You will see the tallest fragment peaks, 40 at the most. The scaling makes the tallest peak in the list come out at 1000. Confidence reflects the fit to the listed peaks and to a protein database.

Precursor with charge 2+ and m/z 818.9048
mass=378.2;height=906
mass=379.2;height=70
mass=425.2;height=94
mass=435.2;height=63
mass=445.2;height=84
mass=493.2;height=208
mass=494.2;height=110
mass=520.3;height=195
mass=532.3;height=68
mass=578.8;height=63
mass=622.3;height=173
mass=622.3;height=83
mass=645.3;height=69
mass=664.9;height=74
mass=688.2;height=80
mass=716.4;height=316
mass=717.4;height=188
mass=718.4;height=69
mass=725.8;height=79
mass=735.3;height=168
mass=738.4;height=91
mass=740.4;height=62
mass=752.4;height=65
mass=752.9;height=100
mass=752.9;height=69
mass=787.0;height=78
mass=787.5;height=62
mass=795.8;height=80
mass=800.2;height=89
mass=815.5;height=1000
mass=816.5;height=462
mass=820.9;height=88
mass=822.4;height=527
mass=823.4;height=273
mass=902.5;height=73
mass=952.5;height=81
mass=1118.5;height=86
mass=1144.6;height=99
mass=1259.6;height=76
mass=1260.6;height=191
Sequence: IKDYPVVSIEDPFD
Estimated probability: 99%
Mods: none | Intensity explained: 71% | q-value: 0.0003 | Protein match: Alpha-enolase (ENO1, P06733) | Position in protein: 284-297 | Observed mass: 1635.795 Da | Specificity: one end was not made by the enzyme
Peak annotations: y3 (378.2); y4 (493.2); y5 (622.3); y6 (735.3); y7 (822.4); b4 (520.3); b6 (716.4); b7 (815.5); b8 (902.5); b10 (1144.6); b11 (1259.6); b13++ (752.4); a7 (787.5); y3 isotope (379.2); b6 isotope (717.4); b7 isotope (816.5); y7 isotope (823.4)

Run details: The sample was taken from Homo sapiens. The sample: material: neural retina; clinical group: healthy (no visual impairment). Proteins were digested with chymotrypsin. Note that the instrument was timsTOF Pro 2. Fragment tolerance: 0.5 m/z.